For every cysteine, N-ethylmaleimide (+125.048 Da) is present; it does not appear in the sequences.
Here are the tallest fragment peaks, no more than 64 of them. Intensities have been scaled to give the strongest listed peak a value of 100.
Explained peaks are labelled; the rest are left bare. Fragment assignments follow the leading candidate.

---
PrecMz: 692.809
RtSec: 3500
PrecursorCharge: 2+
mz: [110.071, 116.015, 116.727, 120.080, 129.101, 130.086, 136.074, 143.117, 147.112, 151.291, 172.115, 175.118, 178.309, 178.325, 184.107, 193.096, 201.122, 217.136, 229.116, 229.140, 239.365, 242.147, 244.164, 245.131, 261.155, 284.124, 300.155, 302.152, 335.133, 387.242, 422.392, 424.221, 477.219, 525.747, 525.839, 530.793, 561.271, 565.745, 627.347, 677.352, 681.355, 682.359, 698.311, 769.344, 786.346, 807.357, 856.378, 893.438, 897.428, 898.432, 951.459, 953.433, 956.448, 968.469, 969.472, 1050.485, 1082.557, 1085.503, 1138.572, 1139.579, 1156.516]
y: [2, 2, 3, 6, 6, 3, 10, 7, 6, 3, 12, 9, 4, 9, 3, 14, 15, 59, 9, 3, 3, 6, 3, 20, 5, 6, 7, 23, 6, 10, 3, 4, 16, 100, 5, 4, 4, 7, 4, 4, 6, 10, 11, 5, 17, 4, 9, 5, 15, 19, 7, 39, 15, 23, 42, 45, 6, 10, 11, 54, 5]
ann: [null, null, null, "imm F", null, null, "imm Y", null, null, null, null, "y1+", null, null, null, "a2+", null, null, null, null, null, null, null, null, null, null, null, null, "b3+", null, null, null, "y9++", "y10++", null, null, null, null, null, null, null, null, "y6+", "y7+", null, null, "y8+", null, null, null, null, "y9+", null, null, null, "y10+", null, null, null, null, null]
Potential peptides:
1) GYNPPSAGMFGMR (99%)
Modifications: none | Bond coverage: 6 of 12 | Organism: Rhodotorula toruloides | Neutral mass: 1383.603 Da | Specificity: one end was not made by the enzyme | Order not fixed by the main ion series: G1-N3, G8-M12

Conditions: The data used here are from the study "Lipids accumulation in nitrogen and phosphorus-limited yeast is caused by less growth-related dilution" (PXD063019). The study's record names Yarrowia lipolytica and Rhodotorula toruloides. Recorded for this sample: strain: IFO0880; material: cells; method: label-free data-dependent acquisition, Orbitrap Fusion Lumos. Peptides were generated by digestion with trypsin. Ions fragmented via HCD.